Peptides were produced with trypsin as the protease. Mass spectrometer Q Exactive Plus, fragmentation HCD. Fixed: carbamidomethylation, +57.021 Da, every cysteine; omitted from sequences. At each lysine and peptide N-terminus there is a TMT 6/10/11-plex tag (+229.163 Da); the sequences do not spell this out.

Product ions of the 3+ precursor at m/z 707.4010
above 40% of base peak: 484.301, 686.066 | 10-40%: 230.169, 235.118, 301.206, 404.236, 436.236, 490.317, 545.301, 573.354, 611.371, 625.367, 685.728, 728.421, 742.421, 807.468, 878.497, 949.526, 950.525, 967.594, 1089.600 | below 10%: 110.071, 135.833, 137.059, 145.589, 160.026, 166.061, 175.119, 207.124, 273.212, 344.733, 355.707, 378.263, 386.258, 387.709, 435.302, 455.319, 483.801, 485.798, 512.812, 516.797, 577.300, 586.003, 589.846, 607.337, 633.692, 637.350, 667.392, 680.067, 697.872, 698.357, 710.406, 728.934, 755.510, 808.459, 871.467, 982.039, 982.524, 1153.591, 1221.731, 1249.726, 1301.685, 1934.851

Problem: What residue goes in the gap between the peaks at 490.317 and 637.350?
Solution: The interval measures 147.033 and matches methionine (M) with oxidation, residue mass 147.035.

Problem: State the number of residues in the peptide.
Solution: The peptide is 15 residues long.

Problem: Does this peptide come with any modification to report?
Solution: The answer is yes: oxidation on M12.

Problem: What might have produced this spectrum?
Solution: APKPDGPGAPHM(ox)GGK
Posterior probability: 99%
Not ruled out: n/a

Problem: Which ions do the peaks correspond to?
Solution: 110.071 = immonium H; 230.169 = cleaved tag; 273.212 = a1; 301.206 = b1; 355.707 = y5-CH4SO++; 378.263 = b3++; 387.709 = y5++; 404.236 = y6-CH4SO++; 436.236 = y6++; 484.301 = b5++; 490.317 = y3; 512.812 = b6++; 545.301 = y10-CH4SO++; 573.354 = y4-CH4SO; 577.300 = y10++; 589.846 = b8++; 625.367 = b9++; 637.350 = y4; 667.392 = int. PKPD; 686.066 = prec-CH4SO+++; 742.421 = b11++; 755.510 = b3; 807.468 = y6-CH4SO; 871.467 = y6; 878.497 = y7-CH4SO; 967.594 = b5; 1089.600 = y10-CH4SO; 1153.591 = y10; 1221.731 = a9; 1249.726 = b9

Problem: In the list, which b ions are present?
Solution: b1, b3, b5, b6, b8, b9 and b11.

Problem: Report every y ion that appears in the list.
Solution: y3, y4, y5, y6 and y10.

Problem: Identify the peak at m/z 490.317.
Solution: The identity of the m/z 490.317 peak is y3: the last 3 residues (GGK), charge 1+.